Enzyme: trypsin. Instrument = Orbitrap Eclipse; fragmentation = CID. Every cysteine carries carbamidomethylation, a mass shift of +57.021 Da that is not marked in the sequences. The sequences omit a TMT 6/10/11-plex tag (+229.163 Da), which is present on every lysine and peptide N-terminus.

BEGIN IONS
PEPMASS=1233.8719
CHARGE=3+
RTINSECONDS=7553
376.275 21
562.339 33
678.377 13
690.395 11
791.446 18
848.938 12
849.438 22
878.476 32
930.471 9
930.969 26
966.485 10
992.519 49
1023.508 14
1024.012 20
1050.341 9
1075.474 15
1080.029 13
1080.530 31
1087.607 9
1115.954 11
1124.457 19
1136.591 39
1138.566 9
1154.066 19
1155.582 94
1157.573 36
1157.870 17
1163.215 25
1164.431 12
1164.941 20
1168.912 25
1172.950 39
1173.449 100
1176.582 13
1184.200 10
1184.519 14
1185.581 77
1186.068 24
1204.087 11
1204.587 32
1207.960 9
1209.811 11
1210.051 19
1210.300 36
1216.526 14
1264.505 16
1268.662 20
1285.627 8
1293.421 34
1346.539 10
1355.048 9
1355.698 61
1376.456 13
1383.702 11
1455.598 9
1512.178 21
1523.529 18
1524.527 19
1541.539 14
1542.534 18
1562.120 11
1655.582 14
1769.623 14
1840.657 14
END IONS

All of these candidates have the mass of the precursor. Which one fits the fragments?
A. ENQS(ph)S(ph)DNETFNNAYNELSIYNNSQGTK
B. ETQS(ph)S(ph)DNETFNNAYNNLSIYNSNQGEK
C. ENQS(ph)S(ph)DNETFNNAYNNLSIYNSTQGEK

Best fit: C
Matched b and y fragment ions: 11 for A, 3 for B and 19 for C.

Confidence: very strong, 99%
Peak identities: 376.275: y(1), 562.339: y(3), 690.395: y(4), 791.446: y(5), 878.476: y(6), 992.519: y(7), 1155.582: y(8), 1268.662: y(9), 1355.698: y(10), 848.938: y(13)^2, 930.471: y(14)^2, 1080.029: y(17)^2, 1204.087: y(19)^2, 1050.341: b(6), 1293.421: b(8), 1541.539: b(10), 1655.582: b(11), 1769.623: b(12), 1840.657: b(13), 1138.566: y(8)-17, 1376.456: b(9)-18, 1523.529: b(10)-18, 849.438: y(13)^2 isotope, 1080.530: y(17)^2 isotope, 1204.587: y(19)^2 isotope, 1524.527: b(10)-18 isotope, 1542.534: b(10) isotope